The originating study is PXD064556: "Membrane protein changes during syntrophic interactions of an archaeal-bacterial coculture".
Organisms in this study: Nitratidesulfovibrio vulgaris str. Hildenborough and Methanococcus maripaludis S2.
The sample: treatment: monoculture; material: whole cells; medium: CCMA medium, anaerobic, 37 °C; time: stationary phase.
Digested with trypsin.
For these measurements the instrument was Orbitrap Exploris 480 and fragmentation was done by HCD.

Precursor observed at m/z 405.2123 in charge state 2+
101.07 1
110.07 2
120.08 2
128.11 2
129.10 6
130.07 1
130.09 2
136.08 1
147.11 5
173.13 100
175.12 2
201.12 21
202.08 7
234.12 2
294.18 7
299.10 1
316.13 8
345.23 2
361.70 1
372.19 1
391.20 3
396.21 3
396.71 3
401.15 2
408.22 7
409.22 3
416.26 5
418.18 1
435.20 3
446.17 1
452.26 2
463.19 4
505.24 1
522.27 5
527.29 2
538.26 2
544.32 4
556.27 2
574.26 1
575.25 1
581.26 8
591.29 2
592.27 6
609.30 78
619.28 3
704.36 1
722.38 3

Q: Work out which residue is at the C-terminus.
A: Lysine, written K.

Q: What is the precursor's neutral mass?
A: Neutral mass: 808.410 Da; formula: (m/z − 1.00728) × 2.

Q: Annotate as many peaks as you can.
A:
y1 +K: 147.11
y2 +F: 294.18
y3 +N: 408.22
y4 +N: 522.27
y5 +S: 609.30
y6 +L: 722.38
y6^2: 361.70
b2 +SL: 201.12
y1-18: 129.10
y1-17: 130.09
y3-17: 391.20
y4-17: 505.24
y5-18: 591.29
y5-17: 592.27
a2: 173.13
prec-18^2: 396.21
int SN: 202.08
int SNN: 316.13
int SNNF: 463.19
F immonium: 120.08

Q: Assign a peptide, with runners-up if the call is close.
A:
#1 SLSNNFK: 0.99
Looks chimeric with: NKEPSIQAAVR [z=3] - y1 175.12, y3 345.23, b3 372.19, y4 416.26, y5 544.32, b5 556.27